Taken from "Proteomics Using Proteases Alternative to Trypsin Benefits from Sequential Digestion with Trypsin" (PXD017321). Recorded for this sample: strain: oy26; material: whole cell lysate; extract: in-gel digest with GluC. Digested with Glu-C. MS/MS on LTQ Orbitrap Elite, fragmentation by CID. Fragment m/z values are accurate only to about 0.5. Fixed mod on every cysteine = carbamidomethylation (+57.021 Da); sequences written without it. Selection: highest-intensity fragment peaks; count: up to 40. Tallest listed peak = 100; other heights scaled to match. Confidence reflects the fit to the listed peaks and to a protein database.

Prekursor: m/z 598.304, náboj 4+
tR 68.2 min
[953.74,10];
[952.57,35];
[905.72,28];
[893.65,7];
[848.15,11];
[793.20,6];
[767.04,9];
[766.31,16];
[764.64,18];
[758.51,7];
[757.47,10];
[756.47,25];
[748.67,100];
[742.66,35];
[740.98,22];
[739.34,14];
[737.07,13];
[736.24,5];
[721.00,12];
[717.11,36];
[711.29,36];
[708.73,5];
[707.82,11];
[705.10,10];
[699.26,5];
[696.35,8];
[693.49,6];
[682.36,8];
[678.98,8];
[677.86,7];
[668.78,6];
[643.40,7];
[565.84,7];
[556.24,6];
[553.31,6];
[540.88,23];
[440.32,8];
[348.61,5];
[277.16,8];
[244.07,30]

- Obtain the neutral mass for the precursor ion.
  2389.187 Da [(m/z − 1.00728) × 4].

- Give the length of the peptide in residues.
  22 residues long.

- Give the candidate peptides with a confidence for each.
  #1 VAKNPADYVERIGGNSNKDTIE [99%]

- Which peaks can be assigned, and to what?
  b21+++ at 748.67, y13++ at 717.11, y16++ at 905.72, y20+++ at 740.98, y21+++ at 764.64, y14++ at 766.31, y15++ at 848.15, b13++ or y13-H2O++ at 707.82, b12++ at 678.98, b7 at 696.35, y12-H2O++ at 643.40, b17++ at 893.65, b15++ at 793.20, a6 at 553.31, b14++ at 736.24, b7++ at 348.61

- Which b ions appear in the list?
  b7, b12, b14, b15, b17 and b21.

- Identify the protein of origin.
  Glutamate--cysteine ligase (gcs1, Q09768), residues 113 to 134.

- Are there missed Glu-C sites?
  The missed-cleavage count is 1, with no cut after E10.